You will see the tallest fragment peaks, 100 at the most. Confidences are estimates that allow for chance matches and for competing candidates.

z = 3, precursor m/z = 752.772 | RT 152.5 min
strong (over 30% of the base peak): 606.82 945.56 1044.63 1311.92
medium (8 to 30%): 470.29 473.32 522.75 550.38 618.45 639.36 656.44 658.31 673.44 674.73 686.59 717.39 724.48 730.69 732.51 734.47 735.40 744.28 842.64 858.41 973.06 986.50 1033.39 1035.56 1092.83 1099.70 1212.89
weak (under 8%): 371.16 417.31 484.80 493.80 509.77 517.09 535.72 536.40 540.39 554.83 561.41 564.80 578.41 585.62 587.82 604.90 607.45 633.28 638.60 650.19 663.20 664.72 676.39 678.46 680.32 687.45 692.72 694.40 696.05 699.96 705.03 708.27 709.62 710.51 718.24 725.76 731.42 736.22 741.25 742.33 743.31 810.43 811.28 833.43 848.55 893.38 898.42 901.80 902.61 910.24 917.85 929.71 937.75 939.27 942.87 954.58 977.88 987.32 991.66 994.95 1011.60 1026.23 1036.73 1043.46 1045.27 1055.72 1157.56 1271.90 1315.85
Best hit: (carb)-TMLLRALSGLIVPTEGSITIK
Assignment confidence: 75%
Close rivals: something unlisted - 25%
Precursor neutral mass: 2255.294 Da
Ions assigned: 945.56 y(9); 606.82 b(11)^2+; 1044.63 y(10); 1311.92 b(12); 656.44 b(12)^2+; 842.64 b(7); 1099.70 b(10); 1212.89 b(11); 550.38 b(10)^2+; 473.32 y(9)^2+; 986.50 b(9); 522.75 y(10)^2+; 618.45 y(6); 658.31 b(5); 929.71 b(8); 561.41 y(5); 987.32 b(9) M+1

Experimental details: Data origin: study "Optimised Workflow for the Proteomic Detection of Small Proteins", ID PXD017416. The sample under study is from Bacillus subtilis subsp. subtilis str. 168. Sample conditions: strain: 168 trp+; material: cells; extract: Lys-C digest; method: LTQ Orbitrap Elite, CID. Which fragmentation method? CID. Fragments were measured at unit resolution, so match them within 0.5 m/z.